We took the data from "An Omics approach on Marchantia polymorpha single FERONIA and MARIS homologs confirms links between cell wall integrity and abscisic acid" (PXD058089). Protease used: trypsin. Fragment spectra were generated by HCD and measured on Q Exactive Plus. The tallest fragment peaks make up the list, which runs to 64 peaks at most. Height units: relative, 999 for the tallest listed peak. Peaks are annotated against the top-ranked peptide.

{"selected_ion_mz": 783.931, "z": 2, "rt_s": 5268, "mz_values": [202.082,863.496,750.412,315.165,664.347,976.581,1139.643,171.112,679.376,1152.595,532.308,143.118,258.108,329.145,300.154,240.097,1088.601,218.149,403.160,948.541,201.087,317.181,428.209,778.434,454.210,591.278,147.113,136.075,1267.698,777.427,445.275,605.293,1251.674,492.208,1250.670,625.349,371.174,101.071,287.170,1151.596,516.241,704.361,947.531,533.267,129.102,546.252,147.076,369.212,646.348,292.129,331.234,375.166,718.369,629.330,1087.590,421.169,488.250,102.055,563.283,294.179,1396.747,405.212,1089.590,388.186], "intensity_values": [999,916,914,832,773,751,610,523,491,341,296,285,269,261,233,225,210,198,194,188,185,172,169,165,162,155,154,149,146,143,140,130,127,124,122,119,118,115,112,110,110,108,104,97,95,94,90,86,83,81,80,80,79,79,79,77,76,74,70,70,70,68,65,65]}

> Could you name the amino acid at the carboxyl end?
K, lysine.

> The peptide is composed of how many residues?
Number of residues: 14.

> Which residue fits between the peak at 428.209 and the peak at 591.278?
The two peaks differ by 163.069; this matches tyrosine (Y), residue mass 163.063.

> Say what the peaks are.
101.071 → immonium Q
102.055 → immonium E
129.102 → y1-H2O
136.075 → immonium Y
143.118 → a2
147.113 → y1
171.112 → b2
201.087 → internal AE
218.149 → y2
240.097 → internal EQ-H2O
258.108 → internal EQ
292.129 → internal QY
300.154 → b3
329.145 → internal AEQ
331.234 → y3
403.160 → internal EQY-H2O
405.212 → internal QYL
421.169 → internal EQY
428.209 → b4
445.275 → y4
492.208 → internal AEQY
532.308 → y5
563.283 → a5
591.278 → b5
625.349 → y11-H2O^2
679.376 → y6
704.361 → b6
750.412 → y7
863.496 → y8
976.581 → y9
1139.643 → y10
1250.670 → y11-NH3
1251.674 → y11-NH3 M+1
1267.698 → y11
1396.747 → y12

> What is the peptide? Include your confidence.
- VAEQYLLAFSNIAK: 99%
Probable co-eluting peptide: SNLVGM(+15.99)GIIPLC(+57.02)FK (2+, m/z 782.91): b2 202.082, y2 294.179, b3 315.165, y3 454.210, y5 664.347, y6 777.427, y8 947.531, y10 1151.596